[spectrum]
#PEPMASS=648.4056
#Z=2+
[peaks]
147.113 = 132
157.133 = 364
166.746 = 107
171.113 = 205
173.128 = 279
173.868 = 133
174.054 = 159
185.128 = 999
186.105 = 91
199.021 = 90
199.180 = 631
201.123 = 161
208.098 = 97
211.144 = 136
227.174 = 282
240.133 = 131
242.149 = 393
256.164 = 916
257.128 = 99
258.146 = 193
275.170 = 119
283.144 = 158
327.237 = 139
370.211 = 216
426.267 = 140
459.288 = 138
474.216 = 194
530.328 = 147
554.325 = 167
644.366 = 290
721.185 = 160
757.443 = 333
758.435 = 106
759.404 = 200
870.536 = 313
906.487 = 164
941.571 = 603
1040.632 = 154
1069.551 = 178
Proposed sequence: LAAVALINAAIQK
Conf.: 0.99
Mods: none; Monoisotopic mass: 1294.7973 Da; Precursor error: -0.5 ppm; Intensity explained: 67%; Bond coverage: 10 of 12; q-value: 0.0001; Protein match: Ras GTPase-activating-like protein IQGAP1 (IQGAP1, P46940); Protein positions: 389-401; Precursor neutral mass: 1294.797 Da; Order not shown by the fragments: L1-A2, A10-I11
Interpreted peaks: 147.11 -> y1; 157.13 -> a2; 171.11 -> internal-AV; 185.13 -> b2; 199.18 -> internal-LI-CO; 227.17 -> internal-LI; 242.15 -> internal-IQ; 256.16 -> b3; 258.15 -> y2-NH3; 275.17 -> y2; 426.27 -> b5; 459.29 -> y4; 530.33 -> y5; 644.37 -> y6; 757.44 -> y7; 870.54 -> y8; 941.57 -> y9; 1040.63 -> y10

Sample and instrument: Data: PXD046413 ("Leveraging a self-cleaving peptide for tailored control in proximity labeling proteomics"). The biological source of the sample is Homo sapiens. The sample: material: cells; extract: streptavidin pull-down of biotinylated proteins. Protease used: trypsin. Spectrometer: Q Exactive HF. Processing: isotope clusters collapsed and converted to charge 1; other peaks left as measured.